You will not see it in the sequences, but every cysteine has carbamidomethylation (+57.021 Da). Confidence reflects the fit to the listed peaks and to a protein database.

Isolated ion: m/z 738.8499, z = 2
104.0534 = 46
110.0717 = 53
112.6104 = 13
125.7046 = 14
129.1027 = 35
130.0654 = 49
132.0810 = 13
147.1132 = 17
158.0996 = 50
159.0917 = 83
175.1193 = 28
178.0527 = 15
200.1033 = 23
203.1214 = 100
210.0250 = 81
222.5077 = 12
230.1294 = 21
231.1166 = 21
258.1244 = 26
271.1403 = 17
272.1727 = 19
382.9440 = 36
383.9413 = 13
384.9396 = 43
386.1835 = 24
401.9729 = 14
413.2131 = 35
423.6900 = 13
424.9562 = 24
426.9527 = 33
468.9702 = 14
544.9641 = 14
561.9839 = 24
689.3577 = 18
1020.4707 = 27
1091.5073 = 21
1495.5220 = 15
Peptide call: WAQAAMEYIHEK [0.50]; alternatively WAQAAMEYLHEK [0.50]
Precursor neutral mass: 1475.685 Da
Peak labels (best match):
m/z 104.0534: immonium M
m/z 110.0717: immonium H
m/z 129.1027: y1-H2O
m/z 147.1132: y1
m/z 159.0917: immonium W
m/z 230.1294: a2
m/z 258.1244: b2
m/z 271.1403: internal AQA
m/z 386.1835: b3
m/z 413.2131: y3
m/z 689.3577: y5
m/z 1020.4707: y8
m/z 1091.5073: y9

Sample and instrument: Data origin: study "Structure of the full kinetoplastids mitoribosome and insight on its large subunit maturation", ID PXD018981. Organisms in this study: Leishmania tarentolae and Trypanosoma cruzi cruzi. The sample was digested using trypsin. These are HCD spectra acquired on Q Exactive.